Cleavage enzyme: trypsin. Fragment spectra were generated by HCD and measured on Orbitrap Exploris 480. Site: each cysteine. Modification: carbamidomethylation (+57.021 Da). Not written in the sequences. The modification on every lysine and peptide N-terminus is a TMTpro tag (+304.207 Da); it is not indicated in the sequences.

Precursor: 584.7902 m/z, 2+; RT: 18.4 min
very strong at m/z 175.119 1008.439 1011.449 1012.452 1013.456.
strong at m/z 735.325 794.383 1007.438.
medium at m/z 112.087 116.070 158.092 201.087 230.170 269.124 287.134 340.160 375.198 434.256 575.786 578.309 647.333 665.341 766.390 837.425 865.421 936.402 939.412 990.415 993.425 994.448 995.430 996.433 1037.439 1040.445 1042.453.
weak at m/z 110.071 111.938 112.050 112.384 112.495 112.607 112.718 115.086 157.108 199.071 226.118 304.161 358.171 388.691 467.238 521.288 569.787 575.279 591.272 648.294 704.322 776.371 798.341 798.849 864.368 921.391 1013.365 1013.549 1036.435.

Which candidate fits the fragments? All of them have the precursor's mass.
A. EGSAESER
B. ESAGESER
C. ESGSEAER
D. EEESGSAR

It is C, ESGSEAER. Matched ions (b and y): 8 for A, 8 for B, 12 for C and 4 for D.

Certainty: 0.99
Peak assignments: {"112.087": "Imm-R-NH3", "157.108": "y1-H2O", "158.092": "y1-NH3", "175.119": "y1", "287.134": "y2-NH3", "304.161": "y2", "358.171": "y3-NH3", "375.198": "y3", "434.256": "b1", "521.288": "b2", "575.786": "prec-H2O^2", "578.309": "b3", "591.272": "y5", "647.333": "b4-H2O", "648.294": "y6", "665.341": "b4", "735.325": "y7", "766.390": "a5", "776.371": "b5-H2O", "794.383": "b5", "837.425": "a6", "865.421": "b6"}